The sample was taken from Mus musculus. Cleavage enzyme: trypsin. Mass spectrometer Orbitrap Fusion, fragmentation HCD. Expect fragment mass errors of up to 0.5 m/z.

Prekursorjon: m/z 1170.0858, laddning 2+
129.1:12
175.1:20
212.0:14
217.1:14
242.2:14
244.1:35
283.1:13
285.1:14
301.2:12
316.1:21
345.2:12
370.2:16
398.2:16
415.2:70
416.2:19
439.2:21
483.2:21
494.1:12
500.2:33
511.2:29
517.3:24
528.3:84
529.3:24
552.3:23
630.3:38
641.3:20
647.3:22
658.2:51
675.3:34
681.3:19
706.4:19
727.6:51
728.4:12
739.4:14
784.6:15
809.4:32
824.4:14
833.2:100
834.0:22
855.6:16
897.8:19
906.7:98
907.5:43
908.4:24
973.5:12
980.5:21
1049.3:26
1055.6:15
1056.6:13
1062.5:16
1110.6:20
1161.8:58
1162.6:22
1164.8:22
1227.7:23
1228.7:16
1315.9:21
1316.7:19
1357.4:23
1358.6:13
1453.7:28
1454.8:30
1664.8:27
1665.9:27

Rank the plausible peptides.
NEGNIFPNPEATFVKEITYR
Confidence: very strong, 99%

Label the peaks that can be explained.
{"175.1": "y1", "244.1": "b2", "283.1": "b3-H2O", "301.2": "b3", "398.2": "b4-NH3", "415.2": "b4", "416.2": "b4 M+1", "439.2": "y3", "500.2": "a5", "511.2": "b5-NH3", "528.3": "b5", "529.3": "b5 M+1", "552.3": "y4", "647.3": "a6", "658.2": "b6-NH3", "675.3": "b6", "681.3": "y5", "727.6": "y12²⁺", "784.6": "y13²⁺", "809.4": "y6", "833.2": "y14²⁺", "906.7": "y15²⁺", "1055.6": "y8", "1227.7": "y10", "1228.7": "y10 M+1", "1453.7": "y12", "1454.8": "y12 M+1", "1664.8": "y14", "1665.9": "y14 M+1"}

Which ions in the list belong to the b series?
b2, b3, b4, b5 and b6.

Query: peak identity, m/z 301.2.
It is b3 at m/z 301.2: the first 3 residues (NEG), charge 1+.